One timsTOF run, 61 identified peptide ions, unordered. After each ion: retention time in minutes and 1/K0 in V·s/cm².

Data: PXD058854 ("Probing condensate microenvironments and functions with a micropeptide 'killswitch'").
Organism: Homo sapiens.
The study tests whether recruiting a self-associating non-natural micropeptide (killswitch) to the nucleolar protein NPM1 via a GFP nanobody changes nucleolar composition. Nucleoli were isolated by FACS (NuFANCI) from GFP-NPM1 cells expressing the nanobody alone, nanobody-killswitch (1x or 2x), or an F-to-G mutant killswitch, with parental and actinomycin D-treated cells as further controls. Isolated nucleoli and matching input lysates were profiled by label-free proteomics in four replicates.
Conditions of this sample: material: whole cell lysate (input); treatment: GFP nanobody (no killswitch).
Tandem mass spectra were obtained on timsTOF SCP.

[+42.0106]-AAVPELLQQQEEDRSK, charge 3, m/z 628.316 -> 1/K0 0.866, RT 40.1 min
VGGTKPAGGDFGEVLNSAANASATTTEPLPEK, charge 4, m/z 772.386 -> 1/K0 1.047, RT 40.1 min
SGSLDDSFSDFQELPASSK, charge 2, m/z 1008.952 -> 1/K0 1.168, RT 40.8 min
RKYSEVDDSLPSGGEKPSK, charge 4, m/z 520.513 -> 1/K0 0.861, RT 15.5 min
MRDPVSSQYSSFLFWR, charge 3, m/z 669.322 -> 1/K0 0.848, RT 49.4 min
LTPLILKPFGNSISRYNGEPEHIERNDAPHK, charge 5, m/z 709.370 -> 1/K0 0.944, RT 38.5 min
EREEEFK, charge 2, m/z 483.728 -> 1/K0 0.845, RT 11.2 min
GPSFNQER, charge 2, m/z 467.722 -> 1/K0 0.811, RT 13.3 min
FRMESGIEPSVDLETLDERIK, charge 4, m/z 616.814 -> 1/K0 0.904, RT 43.7 min
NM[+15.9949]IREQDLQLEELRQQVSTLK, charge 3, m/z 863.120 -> 1/K0 1.078, RT 39.6 min
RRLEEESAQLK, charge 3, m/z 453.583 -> 1/K0 0.777, RT 12.8 min
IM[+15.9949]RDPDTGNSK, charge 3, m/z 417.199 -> 1/K0 0.727, RT 10.6 min
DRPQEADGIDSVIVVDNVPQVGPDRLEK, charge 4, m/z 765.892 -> 1/K0 0.971, RT 42.4 min
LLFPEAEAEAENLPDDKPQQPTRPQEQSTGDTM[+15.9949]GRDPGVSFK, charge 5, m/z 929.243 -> 1/K0 1.131, RT 38.5 min
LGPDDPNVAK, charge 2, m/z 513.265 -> 1/K0 0.846, RT 17.4 min
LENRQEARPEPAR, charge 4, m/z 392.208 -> 1/K0 0.741, RT 11.1 min
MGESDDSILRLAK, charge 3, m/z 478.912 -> 1/K0 0.779, RT 33.2 min
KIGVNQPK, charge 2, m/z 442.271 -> 1/K0 0.817, RT 11.4 min
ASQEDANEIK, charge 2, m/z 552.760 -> 1/K0 0.872, RT 11.6 min
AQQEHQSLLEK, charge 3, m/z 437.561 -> 1/K0 0.769, RT 14.3 min
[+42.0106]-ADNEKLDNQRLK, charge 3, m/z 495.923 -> 1/K0 0.757, RT 15.8 min
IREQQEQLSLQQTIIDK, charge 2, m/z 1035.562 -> 1/K0 1.212, RT 33.3 min
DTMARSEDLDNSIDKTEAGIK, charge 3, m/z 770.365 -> 1/K0 1.022, RT 28.1 min
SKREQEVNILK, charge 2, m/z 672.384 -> 1/K0 0.983, RT 16.2 min
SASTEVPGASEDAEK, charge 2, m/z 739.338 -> 1/K0 0.976, RT 15.2 min
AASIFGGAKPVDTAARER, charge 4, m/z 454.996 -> 1/K0 0.823, RT 24.2 min
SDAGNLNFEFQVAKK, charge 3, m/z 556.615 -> 1/K0 0.823, RT 34.2 min
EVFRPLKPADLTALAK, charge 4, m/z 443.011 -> 1/K0 0.821, RT 39.9 min
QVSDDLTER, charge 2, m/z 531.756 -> 1/K0 0.867, RT 16.1 min
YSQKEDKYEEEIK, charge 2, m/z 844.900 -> 1/K0 1.073, RT 14.4 min
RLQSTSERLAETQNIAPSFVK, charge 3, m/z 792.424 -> 1/K0 0.965, RT 32.1 min
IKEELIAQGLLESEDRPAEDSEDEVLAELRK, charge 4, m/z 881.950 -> 1/K0 1.090, RT 46.7 min
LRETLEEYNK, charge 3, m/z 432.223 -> 1/K0 0.740, RT 17.4 min
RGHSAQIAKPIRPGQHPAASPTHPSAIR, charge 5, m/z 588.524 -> 1/K0 0.917, RT 14.2 min
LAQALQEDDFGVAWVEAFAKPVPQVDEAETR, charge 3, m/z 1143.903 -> 1/K0 1.157, RT 60.0 min
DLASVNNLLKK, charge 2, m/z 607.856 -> 1/K0 0.968, RT 34.0 min
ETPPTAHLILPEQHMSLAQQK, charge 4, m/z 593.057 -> 1/K0 0.898, RT 35.7 min
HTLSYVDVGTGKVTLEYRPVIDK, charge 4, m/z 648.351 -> 1/K0 0.949, RT 37.7 min
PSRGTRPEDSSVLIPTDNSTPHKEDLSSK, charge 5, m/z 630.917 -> 1/K0 0.906, RT 22.0 min
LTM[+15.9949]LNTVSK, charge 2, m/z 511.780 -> 1/K0 0.847, RT 27.2 min
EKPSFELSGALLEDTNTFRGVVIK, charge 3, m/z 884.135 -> 1/K0 1.158, RT 50.6 min
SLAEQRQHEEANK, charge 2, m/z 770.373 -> 1/K0 1.027, RT 10.6 min
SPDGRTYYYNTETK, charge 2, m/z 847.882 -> 1/K0 1.072, RT 16.3 min
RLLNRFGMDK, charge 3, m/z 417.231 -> 1/K0 0.735, RT 21.3 min
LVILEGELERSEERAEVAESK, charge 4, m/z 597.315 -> 1/K0 0.874, RT 36.0 min
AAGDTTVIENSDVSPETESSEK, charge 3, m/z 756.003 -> 1/K0 0.922, RT 24.2 min
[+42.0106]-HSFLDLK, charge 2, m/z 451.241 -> 1/K0 0.814, RT 18.7 min
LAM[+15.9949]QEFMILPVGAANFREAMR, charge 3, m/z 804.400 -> 1/K0 1.090, RT 52.3 min
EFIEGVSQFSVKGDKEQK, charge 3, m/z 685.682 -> 1/K0 0.957, RT 30.8 min
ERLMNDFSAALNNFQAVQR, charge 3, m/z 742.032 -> 1/K0 0.893, RT 46.4 min
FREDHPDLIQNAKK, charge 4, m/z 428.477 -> 1/K0 0.750, RT 16.9 min
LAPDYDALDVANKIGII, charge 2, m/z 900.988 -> 1/K0 1.134, RT 55.7 min
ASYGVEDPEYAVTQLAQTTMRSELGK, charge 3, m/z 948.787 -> 1/K0 1.124, RT 54.3 min
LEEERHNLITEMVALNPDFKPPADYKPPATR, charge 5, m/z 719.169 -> 1/K0 0.993, RT 44.5 min
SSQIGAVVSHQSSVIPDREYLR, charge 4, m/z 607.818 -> 1/K0 0.912, RT 33.5 min
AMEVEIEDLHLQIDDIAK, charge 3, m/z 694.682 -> 1/K0 0.906, RT 50.2 min
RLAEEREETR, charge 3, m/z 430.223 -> 1/K0 0.752, RT 10.8 min
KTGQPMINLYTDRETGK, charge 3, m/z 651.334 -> 1/K0 0.904, RT 25.5 min
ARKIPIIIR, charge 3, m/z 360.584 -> 1/K0 0.709, RT 23.6 min
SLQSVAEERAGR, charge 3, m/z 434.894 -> 1/K0 0.753, RT 17.3 min
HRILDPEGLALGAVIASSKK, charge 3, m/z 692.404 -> 1/K0 1.009, RT 41.3 min